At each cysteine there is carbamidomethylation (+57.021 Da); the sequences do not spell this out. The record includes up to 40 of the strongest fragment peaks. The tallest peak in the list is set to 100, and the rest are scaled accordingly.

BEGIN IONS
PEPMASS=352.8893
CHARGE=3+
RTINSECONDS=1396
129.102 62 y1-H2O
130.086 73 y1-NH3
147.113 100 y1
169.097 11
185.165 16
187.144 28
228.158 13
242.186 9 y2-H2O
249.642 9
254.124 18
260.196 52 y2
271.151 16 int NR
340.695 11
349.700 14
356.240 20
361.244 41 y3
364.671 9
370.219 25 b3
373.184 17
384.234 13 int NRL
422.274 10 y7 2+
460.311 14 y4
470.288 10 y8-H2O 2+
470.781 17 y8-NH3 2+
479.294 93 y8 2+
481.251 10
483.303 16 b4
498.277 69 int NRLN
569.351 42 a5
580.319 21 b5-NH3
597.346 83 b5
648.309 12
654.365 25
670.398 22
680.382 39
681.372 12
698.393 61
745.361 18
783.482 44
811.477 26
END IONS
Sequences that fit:
1. VNRLNVTLK (high, 99%)
Mods: none
Theoretical neutral mass: 1055.6451 Da
Precursor error: +0.9 ppm
Share of listed intensity explained: 64%
From protein: Titin (TTN, Q8WZ42)
Residues: 13684-13692
Precursor neutral mass: 1055.646 Da

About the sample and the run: Organism(s): Homo sapiens. Sample conditions: clinical group: histologically normal; time: fetal; material: heart; extract: basic reversed-phase peptide fractionation; method: basic reversed-phase fractionation, LTQ Orbitrap Elite; fraction: 04. Proteins were cut into peptides with trypsin. Fragmentation = HCD.